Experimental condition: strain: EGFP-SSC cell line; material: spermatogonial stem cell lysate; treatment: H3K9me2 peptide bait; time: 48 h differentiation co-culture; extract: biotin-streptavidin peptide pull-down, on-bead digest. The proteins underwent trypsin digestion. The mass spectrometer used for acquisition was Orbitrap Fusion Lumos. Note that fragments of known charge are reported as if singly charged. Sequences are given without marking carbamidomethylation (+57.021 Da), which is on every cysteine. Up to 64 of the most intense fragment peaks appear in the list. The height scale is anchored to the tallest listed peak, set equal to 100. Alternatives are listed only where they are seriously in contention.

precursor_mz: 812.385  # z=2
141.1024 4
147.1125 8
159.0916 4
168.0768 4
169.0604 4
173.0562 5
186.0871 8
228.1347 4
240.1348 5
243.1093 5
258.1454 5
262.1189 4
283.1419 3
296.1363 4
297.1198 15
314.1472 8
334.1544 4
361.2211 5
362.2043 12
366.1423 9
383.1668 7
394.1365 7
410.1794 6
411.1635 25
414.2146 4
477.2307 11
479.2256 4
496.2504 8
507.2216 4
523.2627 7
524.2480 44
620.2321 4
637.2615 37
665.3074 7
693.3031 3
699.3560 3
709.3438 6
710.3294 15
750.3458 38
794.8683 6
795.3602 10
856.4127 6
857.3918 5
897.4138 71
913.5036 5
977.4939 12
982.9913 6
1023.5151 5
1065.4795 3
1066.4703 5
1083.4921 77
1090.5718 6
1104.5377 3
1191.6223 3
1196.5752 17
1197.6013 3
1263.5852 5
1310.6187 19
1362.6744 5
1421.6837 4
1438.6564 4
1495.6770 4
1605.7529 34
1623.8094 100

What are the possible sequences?
QGQNLWFLCDSQK
P(correct): 0.99

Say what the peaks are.
y1: 147.11
W immonium: 159.09
b2-H2O: 168.08
b2-NH3: 169.06
b2: 186.09
NL internal: 228.13
QN internal: 243.11
y2-NH3: 258.15
b3-H2O: 296.14
b3-NH3: 297.12
b3: 314.15
WF internal: 334.15
y3: 362.20
b4-H2O: 410.18
b4-NH3: 411.16
NLW internal: 414.21
y4: 477.23
b5-H2O: 523.26
b5-NH3: 524.25
y5-NH3: 620.23
y5: 637.26
b6-H2O: 709.34
b6-NH3: 710.33
y6: 750.35
b7-H2O: 856.41
b7-NH3: 857.39
y7: 897.41
y8-H2O: 1065.48
y8-NH3: 1066.47
y8: 1083.49
y9: 1196.58
y10: 1310.62

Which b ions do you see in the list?
b2 and b3.

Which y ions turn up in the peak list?
y1, y3, y4, y5, y6, y7, y8, y9 and y10.